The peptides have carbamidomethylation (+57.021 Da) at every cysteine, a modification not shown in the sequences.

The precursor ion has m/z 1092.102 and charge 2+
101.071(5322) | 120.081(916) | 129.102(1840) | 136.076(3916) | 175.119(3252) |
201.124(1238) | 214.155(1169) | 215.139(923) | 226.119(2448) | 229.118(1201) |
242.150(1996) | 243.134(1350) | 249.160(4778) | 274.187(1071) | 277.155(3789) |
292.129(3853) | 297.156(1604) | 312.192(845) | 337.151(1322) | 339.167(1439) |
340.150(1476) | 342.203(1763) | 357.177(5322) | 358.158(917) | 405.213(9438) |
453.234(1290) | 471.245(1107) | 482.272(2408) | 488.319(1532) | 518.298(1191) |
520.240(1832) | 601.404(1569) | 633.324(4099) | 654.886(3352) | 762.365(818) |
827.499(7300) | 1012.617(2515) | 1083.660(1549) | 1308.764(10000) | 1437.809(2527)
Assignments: 175.119 y1+, 274.187 y2+, 488.319 y4+, 601.404 y5+, 827.499 y7+, 1012.617 y9+, 1083.660 y10+, 1308.764 y12+, 654.886 y12++, 1437.809 y13+, 277.155 b2+, 405.213 b3+, 518.298 b4+, 633.324 b5+, 249.160 a2+, 201.124 LD-CO internal, 214.155 QL-CO internal, 215.139 IT internal, 226.119 PQ internal, 229.118 LD internal, 242.150 QL internal, 243.134 IE internal, 292.129 YQ internal, 297.156 PQA internal, 340.150 DIE-H2O internal, 342.203 LDI internal, 357.177 QLD internal, 358.158 DIE internal, 471.245 LDIE internal, 482.272 PQAGK internal, 520.240 YQLD internal, 101.071 Imm-Q, 136.076 Imm-Y
Best candidate: LYQLDIEPQAGKPEITIVR
Confidence in the match: 99%
Could also be: none close
Modifications: none; Matched intensity: 92%

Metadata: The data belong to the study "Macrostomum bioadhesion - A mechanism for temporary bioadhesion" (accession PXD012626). This one is from Macrostomum lignano. The sample: strain: DV1. The digestion used trypsin. The instrument was Q Exactive, and the fragmentation method was HCD.